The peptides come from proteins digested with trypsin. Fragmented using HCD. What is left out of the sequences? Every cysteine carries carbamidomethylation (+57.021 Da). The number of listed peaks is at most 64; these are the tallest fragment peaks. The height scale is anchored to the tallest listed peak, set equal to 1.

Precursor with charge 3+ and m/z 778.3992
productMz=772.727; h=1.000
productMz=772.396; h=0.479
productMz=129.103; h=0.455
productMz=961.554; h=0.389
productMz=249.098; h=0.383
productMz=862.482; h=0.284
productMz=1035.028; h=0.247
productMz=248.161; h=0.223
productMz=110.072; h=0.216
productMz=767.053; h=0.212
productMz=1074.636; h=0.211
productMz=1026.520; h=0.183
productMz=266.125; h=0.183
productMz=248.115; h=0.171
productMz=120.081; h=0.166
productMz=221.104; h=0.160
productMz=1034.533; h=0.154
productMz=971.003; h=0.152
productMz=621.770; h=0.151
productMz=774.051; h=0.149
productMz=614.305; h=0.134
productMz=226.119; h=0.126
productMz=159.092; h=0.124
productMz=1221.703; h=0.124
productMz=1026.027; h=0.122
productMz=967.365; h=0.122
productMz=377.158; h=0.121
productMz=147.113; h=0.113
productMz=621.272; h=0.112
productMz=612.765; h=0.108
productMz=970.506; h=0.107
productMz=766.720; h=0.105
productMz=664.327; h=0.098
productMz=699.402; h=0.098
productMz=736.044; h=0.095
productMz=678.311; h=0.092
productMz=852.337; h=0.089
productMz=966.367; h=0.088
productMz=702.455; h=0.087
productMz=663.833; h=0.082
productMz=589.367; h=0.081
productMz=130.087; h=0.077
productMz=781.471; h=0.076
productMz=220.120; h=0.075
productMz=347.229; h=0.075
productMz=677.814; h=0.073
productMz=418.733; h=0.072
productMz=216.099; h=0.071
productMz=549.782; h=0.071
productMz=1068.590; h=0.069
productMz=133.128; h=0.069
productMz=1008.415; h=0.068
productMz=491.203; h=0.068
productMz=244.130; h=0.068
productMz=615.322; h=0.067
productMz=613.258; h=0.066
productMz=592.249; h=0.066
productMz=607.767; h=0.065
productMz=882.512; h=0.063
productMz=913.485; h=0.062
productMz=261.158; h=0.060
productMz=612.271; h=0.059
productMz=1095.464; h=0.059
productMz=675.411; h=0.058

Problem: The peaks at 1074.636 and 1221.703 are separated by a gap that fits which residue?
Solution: The gap is 147.067, which matches phenylalanine (F), residue mass 147.068.

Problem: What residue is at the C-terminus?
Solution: Lysine (K).

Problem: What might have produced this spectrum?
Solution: {"QHQNTMEDKFIVCLNKVTK": 0.99}

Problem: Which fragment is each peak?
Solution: 147.113 is y1, 248.161 is y2, 347.229 is y3, 589.367 is y5, 702.455 is y6, 862.482 is y7, 961.554 is y8, 1074.636 is y9, 1221.703 is y10, 913.485 is y15(2+), 970.506 is y16(2+), 1034.533 is y17(2+), 266.125 is b2, 129.103 is y1-H2O, 130.087 is y1-NH3, 1026.027 is y17-NH3(2+), 248.115 is b2-H2O, 249.098 is b2-NH3, 377.158 is b3-NH3, 491.203 is b4-NH3, 592.249 is b5-NH3, 852.337 is b7-NH3, 966.367 is b8-H2O, 967.365 is b8-NH3, 1095.464 is b9-NH3, 621.272 is b10-H2O(2+), 621.770 is b10-NH3(2+), 677.814 is b11-H2O(2+), 678.311 is b11-NH3(2+), 772.396 is precursor-H2O(3+), 772.727 is precursor-NH3(3+), 216.099 is internal NT, 244.130 is internal DK, 261.158 is internal FI, 110.072 is immonium H, 120.081 is immonium F, 971.003 is y16(2+) isotope, 1026.520 is y17-NH3(2+) isotope, 1035.028 is y17(2+) isotope